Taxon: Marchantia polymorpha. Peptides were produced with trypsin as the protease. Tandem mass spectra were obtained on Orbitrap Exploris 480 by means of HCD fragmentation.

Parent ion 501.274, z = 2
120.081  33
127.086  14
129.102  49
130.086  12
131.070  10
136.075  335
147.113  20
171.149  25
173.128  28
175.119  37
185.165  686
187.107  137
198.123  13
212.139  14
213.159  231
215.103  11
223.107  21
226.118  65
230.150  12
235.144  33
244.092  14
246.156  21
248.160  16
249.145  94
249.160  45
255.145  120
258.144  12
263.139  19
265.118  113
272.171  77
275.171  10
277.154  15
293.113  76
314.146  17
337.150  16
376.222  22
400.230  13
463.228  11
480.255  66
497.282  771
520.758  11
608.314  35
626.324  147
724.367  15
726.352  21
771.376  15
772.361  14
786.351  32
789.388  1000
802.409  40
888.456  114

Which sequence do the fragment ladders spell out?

The precursor ion (m/z 501.274, charge 2+) has a neutral mass of 1000.533 Da.

y series (read from the C-terminus; start 19.018, water plus a proton):
y1 175.119: +156.101 = R
y2 272.171: +97.052 = P
y3 400.230: +128.059 = Q
y4 497.282: +97.052 = P
y5 626.324: +129.042 = E
y6 789.388: +163.064 = Y
y7 888.456: +99.068 = V
Last y ion to whole peptide (MH+): 113.08 = L/I

b series (read from the N-terminus; start 1.007, a proton):
b2 213.159: +212.152 = a gap that could be L/I + V
b3 376.222: +163.063 = Y

The spectrum is assigned to LVYEPQPR, calculated mass 1000.534 Da. The mass differences alone cannot distinguish L from I.

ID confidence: secure
Interpreted peaks:
Imm-Y	136.075
y(1)	175.119
a(2)	185.165
int(PQ-CO)	198.123
b(2)	213.159
int(PQ)	226.118
int(VY-CO)	235.144
y(4)++	249.145
y(2)-NH3	255.145
int(VY)	263.139
int(YE-CO)	265.118
y(2)	272.171
int(YE)	293.113
b(3)	376.222
y(3)	400.230
y(4)-NH3	480.255
y(4)	497.282
y(5)-H2O	608.314
y(5)	626.324
y(6)-H2O	771.376
y(6)-NH3	772.361
y(6)	789.388
y(7)	888.456